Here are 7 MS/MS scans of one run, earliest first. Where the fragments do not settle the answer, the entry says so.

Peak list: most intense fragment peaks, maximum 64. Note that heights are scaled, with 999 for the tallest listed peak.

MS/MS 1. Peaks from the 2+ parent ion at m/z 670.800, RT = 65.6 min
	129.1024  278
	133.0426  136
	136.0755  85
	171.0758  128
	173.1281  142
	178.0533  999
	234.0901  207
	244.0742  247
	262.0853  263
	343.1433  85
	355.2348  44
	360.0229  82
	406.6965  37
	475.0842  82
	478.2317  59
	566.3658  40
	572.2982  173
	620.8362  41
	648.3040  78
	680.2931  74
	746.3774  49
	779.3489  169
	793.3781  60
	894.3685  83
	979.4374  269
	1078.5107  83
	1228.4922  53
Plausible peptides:
1) C[+57.0215]TVGEISDAMEK via the M+1 peak - fairly confident
Annotated peaks:
129.1024	y1-H2O
133.0426	a1
234.0901	a2
244.0742	b2-H2O
262.0853	b2
343.1433	b3-H2O
478.2317	y4
680.2931	y6
793.3781	y7
979.4374	y9
1078.5107	y10

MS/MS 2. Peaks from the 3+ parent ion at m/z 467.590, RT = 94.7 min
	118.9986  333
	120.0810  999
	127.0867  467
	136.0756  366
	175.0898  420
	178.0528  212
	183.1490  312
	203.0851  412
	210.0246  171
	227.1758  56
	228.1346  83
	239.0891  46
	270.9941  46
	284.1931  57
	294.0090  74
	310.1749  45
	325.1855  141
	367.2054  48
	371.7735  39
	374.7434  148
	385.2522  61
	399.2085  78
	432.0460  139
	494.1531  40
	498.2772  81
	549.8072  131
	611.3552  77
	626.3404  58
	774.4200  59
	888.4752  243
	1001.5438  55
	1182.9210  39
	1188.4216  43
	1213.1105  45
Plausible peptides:
1) AMVPLNYLVHSR via the M+1 peak - confident
Annotated peaks:
136.0756	Y immonium
175.0898	a2
203.0851	b2
325.1855	internal PLN
399.2085	b4
498.2772	y4
549.8072	y9^2
611.3552	y5
626.3404	b6
774.4200	y6
888.4752	y7
1001.5438	b9

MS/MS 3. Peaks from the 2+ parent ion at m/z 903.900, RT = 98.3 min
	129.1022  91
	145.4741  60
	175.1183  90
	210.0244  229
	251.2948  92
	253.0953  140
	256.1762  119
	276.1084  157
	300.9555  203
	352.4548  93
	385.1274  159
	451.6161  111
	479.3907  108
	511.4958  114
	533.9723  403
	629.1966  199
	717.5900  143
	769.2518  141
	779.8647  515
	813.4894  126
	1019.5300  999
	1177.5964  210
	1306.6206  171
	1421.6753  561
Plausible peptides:
1) SC[+57.0215]HDESAPLFC[+57.0215]DLVR via the M+1 peak - fairly confident
Annotated peaks:
175.1183	y1
256.1762	y2-H2O
385.1274	b3
629.1966	b5
769.2518	b7-H2O
779.8647	y13^2
1019.5300	y8
1177.5964	y10
1421.6753	y12

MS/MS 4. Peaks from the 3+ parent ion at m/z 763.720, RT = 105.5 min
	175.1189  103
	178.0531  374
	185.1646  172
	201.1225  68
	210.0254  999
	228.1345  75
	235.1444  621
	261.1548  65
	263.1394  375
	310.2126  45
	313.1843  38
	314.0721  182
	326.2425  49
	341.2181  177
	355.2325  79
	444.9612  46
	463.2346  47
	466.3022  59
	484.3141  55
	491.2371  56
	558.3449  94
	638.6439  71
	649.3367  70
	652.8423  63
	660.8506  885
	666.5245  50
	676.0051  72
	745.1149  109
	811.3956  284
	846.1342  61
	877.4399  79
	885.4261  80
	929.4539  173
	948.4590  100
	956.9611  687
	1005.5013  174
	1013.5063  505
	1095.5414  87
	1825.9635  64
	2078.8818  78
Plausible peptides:
1) VYLGSFWDHPLHYDLNRR via the M+1 peak - fairly confident
Annotated peaks:
175.1189	y1
228.1345	internal LN
235.1444	a2
263.1394	b2
558.3449	y4
649.3367	b6-H2O
660.8506	y10^2
676.0051	y16^3
811.3956	y12^2
948.4590	y15-NH3^2
956.9611	y15^2
1013.5063	y16^2

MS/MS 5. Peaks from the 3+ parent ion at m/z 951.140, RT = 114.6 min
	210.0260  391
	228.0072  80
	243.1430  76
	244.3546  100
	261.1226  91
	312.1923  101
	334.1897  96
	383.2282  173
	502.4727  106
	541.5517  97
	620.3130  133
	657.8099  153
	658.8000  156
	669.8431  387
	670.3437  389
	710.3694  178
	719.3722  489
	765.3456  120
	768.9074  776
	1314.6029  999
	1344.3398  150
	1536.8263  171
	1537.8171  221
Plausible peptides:
1) TPIAFLHGREDTVVPMSQSITMYEK via the M+1 peak - tentative
Annotated peaks:
312.1923	b3
383.2282	b4
657.8099	y11^2
669.8431	b12^2
670.3437	b12^2+i
710.3694	b13-H2O^2
719.3722	b13^2
768.9074	b14^2
1314.6029	y11
1536.8263	b14
1537.8171	b14+i

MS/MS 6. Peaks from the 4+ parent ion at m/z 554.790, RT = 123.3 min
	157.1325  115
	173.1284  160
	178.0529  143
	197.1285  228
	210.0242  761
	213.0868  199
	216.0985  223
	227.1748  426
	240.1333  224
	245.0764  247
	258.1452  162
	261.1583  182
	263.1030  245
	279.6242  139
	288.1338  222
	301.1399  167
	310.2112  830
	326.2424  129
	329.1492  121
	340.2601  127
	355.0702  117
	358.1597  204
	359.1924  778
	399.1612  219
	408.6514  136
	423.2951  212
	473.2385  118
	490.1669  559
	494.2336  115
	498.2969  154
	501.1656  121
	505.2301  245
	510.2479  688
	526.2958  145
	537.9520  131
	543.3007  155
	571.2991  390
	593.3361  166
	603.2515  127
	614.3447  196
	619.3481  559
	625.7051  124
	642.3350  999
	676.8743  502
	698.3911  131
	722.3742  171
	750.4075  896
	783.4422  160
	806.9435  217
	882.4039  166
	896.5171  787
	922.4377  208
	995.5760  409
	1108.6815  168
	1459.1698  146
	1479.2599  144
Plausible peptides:
1) NTNC[+57.0215]ILFDELVLEKLHEK via the M+1 peak - confident
Annotated peaks:
216.0985	b2
258.1452	y2-H2O
326.2424	internal LVL
358.1597	internal DEL
490.1669	b4
498.2969	y8^2
505.2301	internal LFDE
526.2958	y4
603.2515	b5
676.8743	y11^2
750.4075	y12^2
783.4422	y6
806.9435	y13^2
896.5171	y7
995.5760	y8
1108.6815	y9

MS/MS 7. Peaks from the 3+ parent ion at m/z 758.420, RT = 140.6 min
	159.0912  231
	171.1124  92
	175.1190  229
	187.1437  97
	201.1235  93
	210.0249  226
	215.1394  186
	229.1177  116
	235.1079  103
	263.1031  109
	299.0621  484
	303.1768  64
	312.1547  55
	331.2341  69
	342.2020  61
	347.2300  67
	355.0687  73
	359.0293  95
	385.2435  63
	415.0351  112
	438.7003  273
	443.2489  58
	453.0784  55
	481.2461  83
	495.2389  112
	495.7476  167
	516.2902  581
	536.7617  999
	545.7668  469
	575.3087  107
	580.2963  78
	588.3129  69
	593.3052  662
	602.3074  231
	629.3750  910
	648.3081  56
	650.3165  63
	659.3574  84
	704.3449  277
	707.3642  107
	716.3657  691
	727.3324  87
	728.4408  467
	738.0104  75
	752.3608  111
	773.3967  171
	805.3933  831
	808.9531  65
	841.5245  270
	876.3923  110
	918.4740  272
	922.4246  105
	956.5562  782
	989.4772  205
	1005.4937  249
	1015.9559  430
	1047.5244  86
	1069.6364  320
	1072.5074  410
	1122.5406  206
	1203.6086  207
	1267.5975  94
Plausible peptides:
1) TSLHHANDLTLIDLVLNVQR via the M+1 peak - confident
Annotated peaks:
175.1190	y1
187.1437	internal LT-CO
201.1235	internal SL
215.1394	internal LT
229.1177	internal DL
303.1768	y2
342.2020	internal LID
438.7003	b8^2
443.2489	internal DLTL
495.2389	b9^2
516.2902	y4
536.7617	b10-H2O^2
545.7668	b10^2
593.3052	b11-H2O^2
602.3074	b11^2
629.3750	y5
707.3642	b13-H2O^2
716.3657	b13^2
728.4408	y6
841.5245	y7
876.3923	b8
956.5562	y8
989.4772	b9
1069.6364	y9
1072.5074	b10-H2O
1203.6086	b11

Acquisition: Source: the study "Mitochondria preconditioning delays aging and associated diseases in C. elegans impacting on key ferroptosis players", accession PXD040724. The biological source of the sample is Caenorhabditis elegans. The study asks whether mild iron depletion, through frataxin silencing or the iron chelator bipyridine, protects C. elegans against hypoxia-, age- and proteotoxicity-induced neuromuscular decline, possibly by counteracting ferroptosis. Proteomics of worm lysates was used to examine the mechanism. About 4000 worms per sample lysed with a TissueLyser II, in-solution tryptic digestion, micro-SPE clean-up, LC-MS/MS on a Q Exactive. Experimental condition: material: whole worms; extract: tryptic digest of worm lysate. Peptides were produced with trypsin as the protease. What were the spectra measured on? Q Exactive.